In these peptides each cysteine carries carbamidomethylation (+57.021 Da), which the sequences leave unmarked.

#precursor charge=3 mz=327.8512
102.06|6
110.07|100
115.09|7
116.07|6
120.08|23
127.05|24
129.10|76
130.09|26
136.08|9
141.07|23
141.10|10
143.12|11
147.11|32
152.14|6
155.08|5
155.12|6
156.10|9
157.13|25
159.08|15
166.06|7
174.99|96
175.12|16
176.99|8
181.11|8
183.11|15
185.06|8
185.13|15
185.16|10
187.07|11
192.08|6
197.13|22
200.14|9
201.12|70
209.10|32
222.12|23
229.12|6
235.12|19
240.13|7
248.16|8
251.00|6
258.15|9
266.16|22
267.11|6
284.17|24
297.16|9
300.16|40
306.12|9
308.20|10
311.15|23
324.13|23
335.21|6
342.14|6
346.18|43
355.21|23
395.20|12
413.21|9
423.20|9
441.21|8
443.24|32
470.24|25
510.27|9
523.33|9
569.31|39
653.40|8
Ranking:
- LADIVDAHK 99%
Modifications: none; Explained intensity: 39%; Backbone bonds with an ion: 7 of 8; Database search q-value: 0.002; Protein match: Putative dehydrogenase (yggP, A0A0B7GXW2); Position in protein: 394-402; Measured neutral mass: 980.532 Da; Order not shown by the fragments: L1-A2
Ions assigned: y1 (147.11); y2 (284.17); y3 (355.21); y4 (470.24); y5 (569.31); b2 (185.13); b3 (300.16); y1-H2O (129.10); y1-NH3 (130.09); y2-H2O (266.16); a2 (157.13); internal DAH (324.13); internal VDAH (423.20); immonium H (110.07)

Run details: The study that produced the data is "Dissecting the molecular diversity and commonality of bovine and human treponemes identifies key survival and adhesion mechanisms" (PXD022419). Conditions of this sample: material: cell pellet. Proteins were subjected to digestion with trypsin. Acquisition was done on Q Exactive.